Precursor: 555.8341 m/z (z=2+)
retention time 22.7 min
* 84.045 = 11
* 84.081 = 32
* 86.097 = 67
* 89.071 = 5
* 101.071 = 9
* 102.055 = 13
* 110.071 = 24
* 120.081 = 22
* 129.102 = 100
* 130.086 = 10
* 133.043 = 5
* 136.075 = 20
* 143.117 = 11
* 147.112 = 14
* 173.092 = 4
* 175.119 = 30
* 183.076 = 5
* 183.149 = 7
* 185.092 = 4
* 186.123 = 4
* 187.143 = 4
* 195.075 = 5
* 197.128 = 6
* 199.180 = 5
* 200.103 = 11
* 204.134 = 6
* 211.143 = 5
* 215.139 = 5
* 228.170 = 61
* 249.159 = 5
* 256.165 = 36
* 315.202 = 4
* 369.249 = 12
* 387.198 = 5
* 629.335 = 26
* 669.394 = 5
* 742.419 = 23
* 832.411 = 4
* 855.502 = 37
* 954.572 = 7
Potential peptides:
- (+57.02)-VVLIGGKPDR [0.80]
Neutral mass: 1109.654 Da
Peak assignments:
84.081,imm. K-NH3
86.097,imm. L/I
129.102,a1
175.119,y1
186.123,GK internal
228.170,a2
256.165,b2
369.249,b3
387.198,y3
629.335,y6
742.419,y7
855.502,y8
954.572,y9

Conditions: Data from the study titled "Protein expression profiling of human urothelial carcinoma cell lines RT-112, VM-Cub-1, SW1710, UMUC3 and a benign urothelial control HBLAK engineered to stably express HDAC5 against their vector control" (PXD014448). The sample comes from Homo sapiens. The sample: strain: UM-UC-3; material: cultured cells; genotype: empty vector control; health: urothelial carcinoma; medium: DMEM GlutaMAX with 10% fetal calf serum. The protease used was trypsin. Instrument = Q Exactive; fragmentation = HCD.